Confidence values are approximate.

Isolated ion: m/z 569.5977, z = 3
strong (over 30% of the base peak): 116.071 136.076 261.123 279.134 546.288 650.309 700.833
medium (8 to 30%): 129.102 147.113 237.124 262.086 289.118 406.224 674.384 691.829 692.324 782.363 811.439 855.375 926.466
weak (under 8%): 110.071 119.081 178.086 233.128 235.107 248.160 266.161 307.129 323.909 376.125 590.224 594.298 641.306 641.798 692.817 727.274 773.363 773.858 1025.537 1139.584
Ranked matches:
1. [+42.0106]-TYTC[+57.0215]NVDHKPSNTK (high)
Modifications: acetylation on the N-terminus and carbamidomethylation on C4
Molecular formula: C71H111N21O26S
Explained intensity: 83%
Backbone bonds with an ion: 11 of 13
Interpreted peaks: 700.833 y_12^2, 279.134 a_2, 546.288 y_5, 136.076 immonium Y, 650.309 y_11^2, 116.071 a_1, 782.363 y_13^2, 692.324 y_12-NH3^2, 406.224 y_7^2, 811.439 y_7, 691.829 y_12-H2O^2, 926.466 y_8, 674.384 y_6, 262.086 internal-TC[+57.0215], 129.102 y_1-H2O, 289.118 b_2-H2O, 147.113 y_1, 1139.584 y_10, 110.071 immonium H, 641.798 y_11-NH3^2, 248.160 y_2, 773.858 y_13-NH3^2, 773.363 y_13-H2O^2, 307.129 b_2, 266.161 internal-HK, 641.306 y_11-H2O^2, 1025.537 y_9

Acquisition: Sample from Homo sapiens. Fragmentation | HCD.